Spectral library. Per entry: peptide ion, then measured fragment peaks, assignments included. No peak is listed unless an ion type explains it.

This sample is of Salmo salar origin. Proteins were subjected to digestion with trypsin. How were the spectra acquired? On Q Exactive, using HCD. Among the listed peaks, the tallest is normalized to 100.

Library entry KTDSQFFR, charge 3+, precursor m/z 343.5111
101.072(5) = imm Q
101.108(3) = a1
112.087(3) = imm R-NH3
120.081(100) = imm F
158.093(10) = y1-NH3
161.598(2) = y2++
175.119(57) = y1
212.140(4) = b2-H2O
213.124(2) = b2-NH3
217.083(3) = internal TD
230.150(5) = b2
235.131(3) = y3++
305.162(12) = y2-NH3
322.188(64) = y2
328.152(3) = b3-NH3
345.178(11) = b3
414.199(7) = b4-H2O
432.212(4) = b4
452.232(2) = y3-NH3
469.257(35) = y3
580.289(14) = y4-NH3
Probability: 99%